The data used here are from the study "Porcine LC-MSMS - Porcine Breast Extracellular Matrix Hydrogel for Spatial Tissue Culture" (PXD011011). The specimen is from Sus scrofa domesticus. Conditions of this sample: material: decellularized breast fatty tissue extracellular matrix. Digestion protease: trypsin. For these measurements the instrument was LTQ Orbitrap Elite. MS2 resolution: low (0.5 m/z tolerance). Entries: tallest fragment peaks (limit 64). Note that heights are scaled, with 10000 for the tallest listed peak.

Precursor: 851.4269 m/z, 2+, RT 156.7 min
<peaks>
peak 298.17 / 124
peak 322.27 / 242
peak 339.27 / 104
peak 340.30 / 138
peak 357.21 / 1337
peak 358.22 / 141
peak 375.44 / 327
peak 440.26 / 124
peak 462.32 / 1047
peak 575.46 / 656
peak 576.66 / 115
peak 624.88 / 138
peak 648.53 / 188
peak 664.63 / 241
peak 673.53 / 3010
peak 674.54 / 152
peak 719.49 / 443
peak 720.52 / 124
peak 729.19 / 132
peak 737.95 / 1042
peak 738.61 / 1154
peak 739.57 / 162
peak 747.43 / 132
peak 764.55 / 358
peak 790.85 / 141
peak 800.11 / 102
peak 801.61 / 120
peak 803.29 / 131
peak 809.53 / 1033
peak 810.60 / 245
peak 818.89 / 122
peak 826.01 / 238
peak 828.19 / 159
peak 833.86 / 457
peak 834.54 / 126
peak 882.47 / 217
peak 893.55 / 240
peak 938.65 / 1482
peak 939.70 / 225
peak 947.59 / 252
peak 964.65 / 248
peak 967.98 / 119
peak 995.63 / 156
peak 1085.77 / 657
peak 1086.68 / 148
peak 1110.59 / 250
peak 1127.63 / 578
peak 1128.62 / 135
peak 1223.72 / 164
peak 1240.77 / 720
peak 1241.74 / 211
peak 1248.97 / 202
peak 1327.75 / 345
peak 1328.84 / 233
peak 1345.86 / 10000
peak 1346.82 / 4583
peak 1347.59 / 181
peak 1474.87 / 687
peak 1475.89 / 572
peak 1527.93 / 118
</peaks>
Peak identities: y3 +SLR 375.44 | y4 +S 462.32 | y5 +I 575.46 | y6 +Y 738.61 | y7 +A 809.53 | y8 +E 938.65 | y9 +F 1085.77 | y10 +Y 1248.97 | y11 +P 1345.86 | y11^2 673.53 | y12 +E 1474.87 | y12^2 737.95 | b3 +NLE 357.21 | b6 +PYF 764.55 | b7 +E 893.55 | b8 +A 964.65 | b9 +Y 1127.63 | b10 +I 1240.77 | b8-17 947.59 | b9-17 1110.59 | b3 isotope 358.22 | y5 isotope 576.66 | y6 isotope 739.57 | y7 isotope 810.60 | y8 isotope 939.70 | y9 isotope 1086.68 | b9 isotope 1128.62 | b10 isotope 1241.74 | y11 isotope 1346.82 | y12 isotope 1475.89
Leading candidate: NLEPYFEAYISSLR 99%
Mods: none
Molecular formula: C79H116N18O24
Share of listed intensity explained: 85%
Backbone bonds with an ion: 10 of 13
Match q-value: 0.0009
Neutral mass: 1700.839 Da
Order not fixed by the main ion series: N1-L2, S12-R14